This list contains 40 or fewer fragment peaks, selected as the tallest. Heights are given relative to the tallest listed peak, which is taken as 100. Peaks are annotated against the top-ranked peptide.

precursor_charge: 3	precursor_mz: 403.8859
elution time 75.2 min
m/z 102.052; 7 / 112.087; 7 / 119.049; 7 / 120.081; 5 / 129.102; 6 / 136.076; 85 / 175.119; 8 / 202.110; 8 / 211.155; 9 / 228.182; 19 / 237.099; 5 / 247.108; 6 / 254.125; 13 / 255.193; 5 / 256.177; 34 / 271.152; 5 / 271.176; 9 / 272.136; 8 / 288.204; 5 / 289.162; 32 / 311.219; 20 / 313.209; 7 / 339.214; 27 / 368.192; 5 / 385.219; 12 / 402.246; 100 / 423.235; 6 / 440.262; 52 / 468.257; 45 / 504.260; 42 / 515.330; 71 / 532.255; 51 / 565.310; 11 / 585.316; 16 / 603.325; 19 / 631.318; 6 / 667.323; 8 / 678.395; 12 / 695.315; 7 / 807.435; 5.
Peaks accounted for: 288.204 -> y2 +RL | 402.246 -> y3 +N | 515.330 -> y4 +I | 678.395 -> y5 +Y | 807.435 -> y6 +E | 256.177 -> b2 +RV | 202.110 -> b3++ +M(ox) | 532.255 -> b4 +E | 695.315 -> b5 +Y | 271.176 -> y2-NH3 | 385.219 -> y3-NH3 | 120.081 -> b2-NH3++ | 339.214 -> b3-CH4SO | 468.257 -> b4-CH4SO | 631.318 -> b5-CH4SO | 228.182 -> a2 | 504.260 -> a4 | 667.323 -> a5 | 271.152 -> int(NR) | 112.087 -> immonium R-NH3 | 136.076 -> immonium Y
Potential peptides:
  RVM(ox)EYINRL, probability 99%
Molecular formula: C52H88N16O15S | Calculated mass: 1208.6336 Da | Share of listed intensity explained: 70% | Bonds covered: 6 of 8 | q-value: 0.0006 | Protein: Clathrin heavy chain 1 (CLTC, Q00610) | Residues: 1039-1047 | Taxon: Homo sapiens | Stretches of unproven order: R1-V2, R8-L9

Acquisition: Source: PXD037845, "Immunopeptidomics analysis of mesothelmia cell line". The sample under study is from Homo sapiens. Cryomilled cells lysed in IGEPAL buffer; HLA-I complexes captured with W6/32 antibody, eluted with 10% acetic acid, RP-HPLC fractionated into 48 fractions concatenated to 10; nanoLC C18 Orbitrap Fusion DDA, HCD, no enzyme. Digestion enzyme: none used. Instrument for these spectra: Orbitrap Fusion.